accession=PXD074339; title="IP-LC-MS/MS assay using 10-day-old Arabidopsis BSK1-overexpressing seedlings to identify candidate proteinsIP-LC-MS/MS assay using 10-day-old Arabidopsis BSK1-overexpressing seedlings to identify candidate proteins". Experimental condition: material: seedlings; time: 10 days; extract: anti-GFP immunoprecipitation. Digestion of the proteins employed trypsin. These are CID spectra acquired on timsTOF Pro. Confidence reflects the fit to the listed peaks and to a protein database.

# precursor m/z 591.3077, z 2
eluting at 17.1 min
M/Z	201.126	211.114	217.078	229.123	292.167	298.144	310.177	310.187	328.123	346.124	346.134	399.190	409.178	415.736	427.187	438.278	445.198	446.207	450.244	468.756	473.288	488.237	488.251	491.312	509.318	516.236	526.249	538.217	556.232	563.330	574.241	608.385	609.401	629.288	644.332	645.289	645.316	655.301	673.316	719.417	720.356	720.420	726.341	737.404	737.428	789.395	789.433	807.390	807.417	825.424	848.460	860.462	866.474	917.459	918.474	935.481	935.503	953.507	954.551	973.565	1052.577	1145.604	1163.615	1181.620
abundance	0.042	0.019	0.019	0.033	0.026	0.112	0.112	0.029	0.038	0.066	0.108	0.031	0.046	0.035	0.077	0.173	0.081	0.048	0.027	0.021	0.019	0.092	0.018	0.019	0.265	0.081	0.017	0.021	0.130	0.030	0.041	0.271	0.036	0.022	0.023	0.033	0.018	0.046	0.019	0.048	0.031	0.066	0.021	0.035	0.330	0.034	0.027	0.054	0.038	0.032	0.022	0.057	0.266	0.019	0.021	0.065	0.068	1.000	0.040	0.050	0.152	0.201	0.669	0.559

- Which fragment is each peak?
  201.126: a2
211.114: b2-H2O
229.123: b2
292.167: y2-H2O
298.144: b3-H2O
310.177: y2
427.187: b4-H2O
438.278: y3
445.198: b4
509.318: y4
556.232: b5-H2O
574.241: b5
608.385: y5
645.316: a6
655.301: b6-H2O
673.316: b6
719.417: y6-H2O
726.341: b7-H2O
737.428: y6
848.460: y7-H2O
866.474: y7
935.481: y8-H2O
953.507: y8
1052.577: y9
1181.620: precursor

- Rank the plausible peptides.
  EVSEEVAKYK
ID confidence: almost certain
Not ruled out: none in contention

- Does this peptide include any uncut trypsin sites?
  n = 1; after K8.

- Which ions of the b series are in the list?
  b2, b4, b5 and b6.